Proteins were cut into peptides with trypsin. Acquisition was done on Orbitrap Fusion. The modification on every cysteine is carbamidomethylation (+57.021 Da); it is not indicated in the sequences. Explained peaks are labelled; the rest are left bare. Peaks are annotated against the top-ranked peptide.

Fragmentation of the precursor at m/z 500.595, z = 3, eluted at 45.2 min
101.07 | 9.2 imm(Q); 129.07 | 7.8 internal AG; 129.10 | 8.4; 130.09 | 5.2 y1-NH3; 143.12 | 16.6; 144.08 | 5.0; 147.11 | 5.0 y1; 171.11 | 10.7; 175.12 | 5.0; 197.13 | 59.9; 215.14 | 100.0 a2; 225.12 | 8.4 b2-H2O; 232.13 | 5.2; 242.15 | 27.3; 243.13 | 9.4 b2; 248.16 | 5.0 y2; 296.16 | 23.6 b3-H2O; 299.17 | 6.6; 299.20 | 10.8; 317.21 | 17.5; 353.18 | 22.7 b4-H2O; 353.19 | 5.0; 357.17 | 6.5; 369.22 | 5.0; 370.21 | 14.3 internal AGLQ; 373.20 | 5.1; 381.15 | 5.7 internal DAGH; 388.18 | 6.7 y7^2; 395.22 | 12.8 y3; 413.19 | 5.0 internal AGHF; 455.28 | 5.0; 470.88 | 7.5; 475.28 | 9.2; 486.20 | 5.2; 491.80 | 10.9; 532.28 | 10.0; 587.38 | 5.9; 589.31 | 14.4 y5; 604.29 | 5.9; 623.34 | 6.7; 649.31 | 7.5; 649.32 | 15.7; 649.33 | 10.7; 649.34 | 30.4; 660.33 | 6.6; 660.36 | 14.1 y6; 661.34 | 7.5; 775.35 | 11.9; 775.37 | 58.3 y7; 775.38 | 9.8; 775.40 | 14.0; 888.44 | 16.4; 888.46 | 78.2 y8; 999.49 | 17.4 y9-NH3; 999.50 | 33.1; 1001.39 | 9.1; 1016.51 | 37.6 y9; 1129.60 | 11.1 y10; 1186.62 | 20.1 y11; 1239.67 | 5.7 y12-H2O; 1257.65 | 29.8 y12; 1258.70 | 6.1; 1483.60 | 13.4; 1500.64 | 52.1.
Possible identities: {"EIAGLQLDAGHFTK": "confident"}
PTMs: none
Monoisotopic mass: 1498.7780 Da
Share of listed intensity explained: 51%
Bond coverage: 11 of 13
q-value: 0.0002
Measured neutral mass: 1498.763 Da